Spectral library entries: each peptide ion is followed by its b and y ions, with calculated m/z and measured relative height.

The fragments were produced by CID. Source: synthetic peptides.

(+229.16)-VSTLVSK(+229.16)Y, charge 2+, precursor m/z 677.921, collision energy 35
329.239 = 36 "b1"
416.271 = 18 "b2"
513.805 = 23 "y7 2+"
517.318 = 28 "b3"
539.339 = 19 "y2"
587.384 = 98 "b7 2+"
626.371 = 68 "y3"
630.402 = 48 "b4"
725.440 = 52 "y4"
729.471 = 47 "b5"
816.503 = 14 "b6"
838.524 = 30 "y5"
939.571 = 27 "y6"
1026.603 = 100 "y7"

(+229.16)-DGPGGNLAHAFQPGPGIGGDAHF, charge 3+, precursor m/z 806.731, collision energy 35
303.145 = 2 "y2"
345.197 = 4 "b1"
374.182 = 3 "y3"
512.746 = 1 "y11 2+"
524.772 = 33 "b9 2+"
546.231 = 4 "y5"
560.291 = 42 "b10 2+"
603.252 = 8 "y6"
633.825 = 31 "b11 2+"
697.854 = 100 "b12 2+"
716.336 = 1 "y7"
727.357 = 6 "b6"
746.381 = 4 "b13 2+"
754.357 = 8 "y15 2+"
773.358 = 1 "y8"
774.891 = 10 "b14 2+"
789.876 = 2 "y16 2+"
840.441 = 6 "b7"
851.929 = 5 "b16 2+"
870.410 = 6 "y9"
908.471 = 15 "b17 2+"
911.478 = 30 "b8"
927.432 = 5 "y10"
936.981 = 3 "b18 2+"
965.492 = 1 "b19 2+"
1008.987 = 1 "y21 2+"
1023.006 = 24 "b20 2+"
1024.485 = 74 "y11"
1037.498 = 4 "y22 2+"
1048.537 = 4 "b9"
1058.524 = 22 "b21 2+"
1119.574 = 1 "b10"
1152.543 = 1 "y12"
1266.643 = 3 "b11"
1299.612 = 8 "y13"
1370.649 = 5 "y14"
1394.701 = 6 "b12"
1507.708 = 1 "y15"

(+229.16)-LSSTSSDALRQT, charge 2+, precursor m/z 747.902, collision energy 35
343.254 = 12 "b1"
404.225 = 2 "y3"
430.286 = 5 "b2"
517.318 = 6 "b3"
588.346 = 87 "y5"
618.366 = 7 "b4"
624.343 = 54 "b10 2+"
688.373 = 28 "b11 2+"
703.373 = 4 "y6"
705.398 = 4 "b5"
790.405 = 3 "y7"
792.430 = 4 "b6"
877.437 = 7 "y8"
907.457 = 100 "b7"
978.494 = 21 "b8"
1065.517 = 8 "y10"
1091.578 = 13 "b9"
1152.549 = 24 "y11"
1247.679 = 1 "b10"

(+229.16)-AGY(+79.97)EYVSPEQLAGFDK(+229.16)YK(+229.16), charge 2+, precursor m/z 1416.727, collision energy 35
539.339 = 5 "y2"
601.258 = 5 "b3"
730.301 = 16 "b4"
877.498 = 5 "y11 2+"
893.364 = 28 "b5"
896.597 = 100 "y3"
921.014 = 3 "y12 2+"
970.548 = 3 "y13 2+"
992.433 = 56 "b6"
1011.624 = 19 "y4"
1052.080 = 5 "y14 2+"
1079.465 = 11 "b7"
1116.601 = 3 "y15 2+"
1147.561 = 6 "b16 2+"
1158.692 = 10 "y5"
1176.518 = 4 "b8"
1215.714 = 50 "y6"
1229.093 = 8 "b17 2+"
1238.116 = 3 "y16 2+"
1266.627 = 5 "y17 2+"
1286.751 = 33 "y7"
1305.560 = 20 "b9"
1399.835 = 13 "y8"
1433.619 = 9 "b10"
1527.894 = 12 "y9"
1546.703 = 16 "b11"
1617.740 = 19 "b12"
1656.936 = 5 "y10"
1674.761 = 4 "b13"
1753.989 = 69 "y11"
1821.830 = 8 "b14"
1841.021 = 61 "y12"
1936.857 = 43 "b15"
1940.089 = 12 "y13"

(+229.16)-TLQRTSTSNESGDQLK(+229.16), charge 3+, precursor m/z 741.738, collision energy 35
331.218 = 6 "b1"
364.734 = 3 "b4 2+"
376.276 = 31 "y1"
415.258 = 2 "b5 2+"
444.302 = 5 "b2"
458.774 = 3 "b6 2+"
489.360 = 18 "y2"
509.298 = 2 "b7 2+"
552.814 = 5 "b8 2+"
560.296 = 2 "y8 2+"
572.361 = 6 "b3"
603.812 = 2 "y9 2+"
609.836 = 17 "b9 2+"
617.418 = 88 "y3"
654.336 = 2 "y10 2+"
674.357 = 54 "b10 2+"
697.852 = 5 "y11 2+"
717.873 = 12 "b11 2+"
728.462 = 11 "b4"
789.467 = 18 "y5"
803.897 = 100 "b13 2+"
826.426 = 3 "y13 2+"
829.509 = 2 "b5"
867.926 = 31 "b14 2+"
876.499 = 28 "y6"
890.455 = 3 "y14 2+"
916.541 = 3 "b6"
924.468 = 20 "b15 2+"
946.997 = 14 "y15 2+"
1005.541 = 5 "y7"
1017.589 = 8 "b7"
1119.584 = 3 "y8"
1206.616 = 3 "y9"
1218.664 = 3 "b9"
1307.664 = 2 "y10"
1347.707 = 3 "b10"
1606.787 = 2 "b13"

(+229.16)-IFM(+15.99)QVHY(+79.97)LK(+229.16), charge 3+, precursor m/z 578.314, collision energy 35
188.642 = 2 "y1 2+"
343.254 = 8 "b1"
376.276 = 62 "y1"
435.228 = 100 "y4 2+"
484.762 = 21 "y5 2+"
489.360 = 93 "y2"
490.323 = 29 "b2"
501.276 = 60 "b6 2+"
548.791 = 19 "y6 2+"
622.309 = 3 "y7 2+"
622.790 = 92 "b7 2+"
637.358 = 10 "b3"
679.333 = 24 "b8 2+"
695.843 = 10 "y8 2+"
732.389 = 76 "y3"
765.417 = 40 "b4"
864.485 = 61 "b5"
869.448 = 67 "y4"
968.517 = 1 "y5"
1001.544 = 5 "b6"

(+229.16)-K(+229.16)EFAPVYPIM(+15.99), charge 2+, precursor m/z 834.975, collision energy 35
279.137 = 4 "y2"
376.190 = 58 "y3"
516.318 = 6 "b5 2+"
539.253 = 25 "y4"
565.852 = 30 "b6 2+"
587.428 = 6 "b1"
647.384 = 100 "b7 2+"
695.910 = 26 "b8 2+"
716.471 = 4 "b2"
735.375 = 15 "y6"
806.412 = 2 "y7"
863.539 = 4 "b3"
934.576 = 32 "b4"
1130.697 = 26 "b6"
1293.761 = 55 "b7"

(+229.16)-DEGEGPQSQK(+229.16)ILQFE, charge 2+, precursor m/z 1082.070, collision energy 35
345.197 = 12 "b1"
474.240 = 15 "b2"
531.261 = 8 "b3"
660.304 = 37 "b4"
717.325 = 13 "b5"
757.896 = 49 "b10 2+"
814.378 = 59 "b6"
816.943 = 1 "y12 2+"
870.980 = 53 "b12 2+"
935.010 = 100 "b13 2+"
942.437 = 15 "b7"
1006.613 = 13 "y6"
1008.544 = 66 "b14 2+"
1029.469 = 7 "b8"
1134.672 = 5 "y7"
1157.527 = 11 "b9"
1221.704 = 13 "y8"
1349.763 = 1 "y9"
1446.815 = 10 "y10"
1503.837 = 27 "y11"
1514.785 = 6 "b10"
1627.869 = 5 "b11"
1632.879 = 2 "y12"
1689.901 = 10 "y13"
1740.953 = 4 "b12"
1818.943 = 7 "y14"

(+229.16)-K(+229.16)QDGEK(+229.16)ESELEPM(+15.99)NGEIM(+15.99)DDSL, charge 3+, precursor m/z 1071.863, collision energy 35
415.760 = 18 "b3 2+"
508.792 = 2 "b5 2+"
587.428 = 2 "b1"
596.223 = 2 "y5"
687.421 = 3 "b6 2+"
709.307 = 2 "y6"
751.943 = 12 "b7 2+"
795.459 = 4 "b8 2+"
830.514 = 12 "b3"
859.980 = 16 "b9 2+"
895.371 = 3 "y8"
916.522 = 19 "b10 2+"
981.043 = 100 "b11 2+"
1009.414 = 2 "y9"
1016.578 = 4 "b5"
1029.570 = 22 "b12 2+"
1103.087 = 6 "b13 2+"
1156.450 = 3 "y10"
1160.109 = 10 "b14 2+"
1188.620 = 2 "b15 2+"
1192.538 = 1 "y19 2+"
1253.502 = 44 "y11"
1309.683 = 8 "b17 2+"
1382.545 = 1 "y12"
1383.201 = 2 "b18 2+"
1498.228 = 1 "b20 2+"

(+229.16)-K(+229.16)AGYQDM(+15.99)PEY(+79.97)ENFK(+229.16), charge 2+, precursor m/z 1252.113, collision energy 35
376.276 = 3 "y1"
523.344 = 2 "y2"
587.428 = 11 "b1"
637.387 = 7 "y3"
658.465 = 9 "b2"
715.487 = 3 "b3"
766.430 = 5 "y4"
878.550 = 8 "b4"
1006.609 = 8 "b5"
1009.459 = 8 "y5"
1064.479 = 1 "b13 2+"
1121.635 = 100 "b6"
1138.502 = 4 "y6"
1235.555 = 15 "y7"
1268.671 = 7 "b7"
1365.724 = 5 "b8"
1382.590 = 34 "y8"
1494.766 = 4 "b9"
1497.617 = 3 "y9"
1737.796 = 1 "b10"
1788.739 = 1 "y11"
1845.760 = 4 "y12"
1866.839 = 3 "b11"
1916.797 = 5 "y13"
1980.881 = 1 "b12"

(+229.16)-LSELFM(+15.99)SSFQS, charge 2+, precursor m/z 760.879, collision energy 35
234.108 = 14 "y2"
343.254 = 12 "b1"
381.177 = 8 "y3"
430.286 = 6 "b2"
468.209 = 8 "y4"
555.241 = 39 "y5"
559.329 = 31 "b3"
672.413 = 45 "b4"
702.276 = 41 "y6"
819.481 = 63 "b5"
849.345 = 22 "y7"
962.429 = 12 "y8"
966.517 = 92 "b6"
1053.549 = 33 "b7"
1091.471 = 6 "y9"
1140.581 = 55 "b8"
1178.503 = 12 "y10"
1287.649 = 100 "b9"

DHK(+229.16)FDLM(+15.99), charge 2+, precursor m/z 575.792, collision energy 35
166.053 = 3 "y1"
253.093 = 18 "b2"
279.137 = 16 "y2"
379.213 = 11 "b4 2+"
394.164 = 5 "y3"
436.727 = 73 "b5 2+"
449.749 = 4 "y5 2+"
493.269 = 100 "b6 2+"
518.278 = 27 "y6 2+"
541.233 = 22 "y4"
610.351 = 22 "b3"
757.419 = 12 "b4"
872.446 = 23 "b5"
898.491 = 20 "y5"
985.530 = 8 "b6"

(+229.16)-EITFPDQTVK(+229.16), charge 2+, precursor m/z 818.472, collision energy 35
359.213 = 26 "b1"
376.276 = 23 "y1"
458.769 = 1 "y6 2+"
472.297 = 23 "b2"
475.344 = 8 "y2"
532.303 = 2 "y7 2+"
573.345 = 35 "b3"
576.392 = 10 "y3"
704.450 = 59 "y4"
720.413 = 48 "b4"
916.530 = 100 "y6"
932.493 = 62 "b6"
1060.551 = 5 "b7"
1063.599 = 26 "y7"
1161.599 = 7 "b8"
1164.646 = 31 "y8"
1260.667 = 10 "b9"
1277.730 = 17 "y9"